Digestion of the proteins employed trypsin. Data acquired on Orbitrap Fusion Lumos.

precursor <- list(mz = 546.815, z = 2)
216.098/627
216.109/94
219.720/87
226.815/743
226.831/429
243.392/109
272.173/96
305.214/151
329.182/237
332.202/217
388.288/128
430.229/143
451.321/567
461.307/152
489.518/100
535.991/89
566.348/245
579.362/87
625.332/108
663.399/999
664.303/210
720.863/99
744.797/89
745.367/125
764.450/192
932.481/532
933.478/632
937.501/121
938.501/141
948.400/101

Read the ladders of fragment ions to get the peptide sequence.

The precursor ion at m/z 546.815 carries charge 2+, so its neutral mass is 1091.615 Da.

y ions: C-terminus first, starting mass water plus a proton (19.018):
y1 451.321: +432.303 = K(+304.21)
y2 566.348: +115.027 = D
y3 663.399: +97.051 = P
y4 764.450: +101.051 = T
MH+ minus the last y ion: 328.17 = a gap, left open

b ladder, read from the N-terminal end, beginning with a proton (1.007):
b2 216.098: +215.091 = a gap that may be N + T, or Q + S (this step gives no order)
b3 329.182: +113.084 = L/I
b4 430.229: +101.047 = T
What remains between the final b ion and the whole peptide (MH+, less water)? 644.38 = a gap, left open

Partial sequence: {215.091}LTPDK(+304.21). L is written for L/I.

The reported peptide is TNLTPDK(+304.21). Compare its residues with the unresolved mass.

215.091 = TN (calculated 215.091)
The whole peptide comes to 1091.615 Da, against 1091.615 measured.

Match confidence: high
Annotation: 451.321: y1 +K(+304.21), 566.348: y2 +D, 663.399: y3 +P, 764.450: y4 +T, 216.098: b2 +TN, 329.182: b3 +L, 430.229: b4 +T, 305.214: cleaved tag